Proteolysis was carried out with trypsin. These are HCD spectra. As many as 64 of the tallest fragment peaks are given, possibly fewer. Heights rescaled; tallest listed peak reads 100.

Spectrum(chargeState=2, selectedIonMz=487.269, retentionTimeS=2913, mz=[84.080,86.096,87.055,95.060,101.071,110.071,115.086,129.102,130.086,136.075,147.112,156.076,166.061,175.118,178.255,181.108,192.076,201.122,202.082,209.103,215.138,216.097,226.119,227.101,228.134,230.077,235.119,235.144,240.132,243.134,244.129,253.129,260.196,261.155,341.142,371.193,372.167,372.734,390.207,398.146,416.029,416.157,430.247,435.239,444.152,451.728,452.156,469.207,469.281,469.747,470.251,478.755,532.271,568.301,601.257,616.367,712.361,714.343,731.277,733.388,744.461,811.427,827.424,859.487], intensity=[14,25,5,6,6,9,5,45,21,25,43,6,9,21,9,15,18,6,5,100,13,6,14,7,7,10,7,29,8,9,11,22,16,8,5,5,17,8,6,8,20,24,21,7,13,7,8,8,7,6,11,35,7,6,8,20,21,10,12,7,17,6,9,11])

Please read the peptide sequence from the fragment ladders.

Converting the precursor at m/z 487.269 (2+) to neutral mass gives 972.523 Da.

Reading from the C-terminal end, the y series starts at water plus a proton (19.018):
y1 147.112: +128.094 = K
y2 260.196: +113.084 = L/I
y ion 616.367: +356.171 = unidentified residues
y ion 744.461: +128.094 = K
y ion 859.487: +115.026 = D
Beyond the last y ion, up to the whole peptide (MH+): 114.04 = N

Reading the b ions from the N-terminus, with a proton (1.007) as the start:
b2 230.077: +229.070 = perhaps D + N (order unknown)
b ion 601.257: +371.180 = unidentified residues
b ion 714.343: +113.086 = L/I
b ion 827.424: +113.081 = L/I
What is left from the last b ion to MH+ less water: 128.10 = K

Given the precursor mass, the b ion at 601.257 and the y ion at 616.367 break bonds that are 243.09 apart: perhaps D + Q, or E + N, or G + W (order unknown)

These steps get as far as NDK[243.09]LLK, leaving the gaps open. Read L as L or I.

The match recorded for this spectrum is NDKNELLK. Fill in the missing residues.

Gap 243.09 -> NE (243.086)
Peptide mass: 972.524 Da (calculated).

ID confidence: 0.99
Fragment matches: Imm-K-NH3 (84.08) | Imm-L/I (86.10) | a1 (87.06) | y1-H2O (129.10) | y1-NH3 (130.09) | y1 (147.11) | a2 (202.08) | b2 (230.08) | y2 (260.20) | b3-NH3 (341.14) | y6++ (372.73) | y7++ (430.25) | parent-NH3++ (478.76) | b5 (601.26) | y5 (616.37) | b6 (714.34) | y6 (744.46) | b7 (827.42) | y7 (859.49)